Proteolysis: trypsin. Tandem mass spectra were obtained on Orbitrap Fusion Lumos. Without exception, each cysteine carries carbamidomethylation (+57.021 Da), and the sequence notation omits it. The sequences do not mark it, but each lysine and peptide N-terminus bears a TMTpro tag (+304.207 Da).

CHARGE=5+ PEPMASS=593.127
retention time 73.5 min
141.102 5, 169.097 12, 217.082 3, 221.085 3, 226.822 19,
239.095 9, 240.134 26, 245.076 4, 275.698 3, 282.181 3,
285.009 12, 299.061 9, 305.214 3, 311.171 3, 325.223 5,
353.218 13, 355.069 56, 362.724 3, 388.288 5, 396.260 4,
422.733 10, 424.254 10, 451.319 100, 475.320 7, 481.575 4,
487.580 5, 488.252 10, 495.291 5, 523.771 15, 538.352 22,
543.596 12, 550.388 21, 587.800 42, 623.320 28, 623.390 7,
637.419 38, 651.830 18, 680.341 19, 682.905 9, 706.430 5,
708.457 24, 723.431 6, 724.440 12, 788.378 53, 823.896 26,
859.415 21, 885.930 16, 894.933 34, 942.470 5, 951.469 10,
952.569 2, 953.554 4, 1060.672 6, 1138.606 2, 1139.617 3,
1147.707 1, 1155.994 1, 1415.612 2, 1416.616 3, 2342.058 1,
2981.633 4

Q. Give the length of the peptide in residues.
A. The peptide is 26 residues long.

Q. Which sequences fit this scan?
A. GGGRPDMAQAGGTDAAALPAALASVK, confident

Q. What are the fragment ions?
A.
y1: 451.319
y2: 550.388
y2^2+: 275.698
y3: 637.419
y4: 708.457
y8: 1060.672
b6^2+: 422.733
b7^2+: 488.252
b8^2+: 523.771
b9^2+: 587.800
b10^2+: 623.320
b11^2+: 651.830
b12^2+: 680.341
b14^2+: 788.378
b15^2+: 823.896
b16^2+: 859.415
b17^2+: 894.933
b18^2+: 951.469
b17-H2O^2+: 885.930
b18-H2O^2+: 942.470
int(PA-CO): 141.102
int(PA): 169.097
int(TD): 217.082
int(PAA): 240.134
int(ALP): 282.181
int(AALP): 353.218
int(PAALA): 424.254
cleaved tag: 305.214

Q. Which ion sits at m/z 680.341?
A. That peak, m/z 680.341, is b12^2+: the first 12 residues (GGGRPDMAQAGG), charge 2+.

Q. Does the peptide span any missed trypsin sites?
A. Missed sites: 0.

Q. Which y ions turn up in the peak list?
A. y1, y2, y3, y4 and y8.